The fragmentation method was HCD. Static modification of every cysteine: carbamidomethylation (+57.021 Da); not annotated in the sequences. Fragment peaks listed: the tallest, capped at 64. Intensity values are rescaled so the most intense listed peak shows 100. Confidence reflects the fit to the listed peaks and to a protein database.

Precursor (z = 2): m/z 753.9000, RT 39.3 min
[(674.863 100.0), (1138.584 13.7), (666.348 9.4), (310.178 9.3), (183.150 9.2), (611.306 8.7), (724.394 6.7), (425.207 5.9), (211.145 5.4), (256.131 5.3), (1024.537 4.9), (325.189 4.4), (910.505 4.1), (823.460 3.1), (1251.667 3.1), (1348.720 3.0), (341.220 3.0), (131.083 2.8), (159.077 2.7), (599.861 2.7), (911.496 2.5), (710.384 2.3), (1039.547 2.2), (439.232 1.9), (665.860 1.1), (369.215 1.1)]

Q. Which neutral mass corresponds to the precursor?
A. It comes to 1505.785 Da, via (m/z − 1.00728) × 2.

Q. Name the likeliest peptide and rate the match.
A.
1) SAPINNSVISVDYK (confidence 0.99)

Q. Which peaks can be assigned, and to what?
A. a2 = 131.083; b2 = 159.077; int. PI-CO = 183.150; int. PI = 211.145; b3 = 256.131; y2 = 310.178; int. PIN = 325.189; a4 = 341.220; b4 = 369.215; y3 = 425.207; int. PINN = 439.232; y5 = 611.306; y12-H2O++ = 665.860; y12-NH3++ = 666.348; y12++ = 674.863; y13++ = 710.384; y6 = 724.394; y7 = 823.460; y9 = 1024.537; y10 = 1138.584; y11 = 1251.667; y12 = 1348.720

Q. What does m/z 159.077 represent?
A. At m/z 159.077: b2, corresponding to the first 2 residues (SA), charge 1+.

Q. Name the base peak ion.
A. The m/z 674.863 peak is y12++, meaning the last 12 residues (PINNSVISVDYK), charge 2+.

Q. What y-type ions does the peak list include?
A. y2, y3, y5, y6, y7, y9, y10, y11, y12 and y13.

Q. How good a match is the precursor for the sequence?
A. The mass error is +8.5 ppm, as the calculated m/z is 753.8936.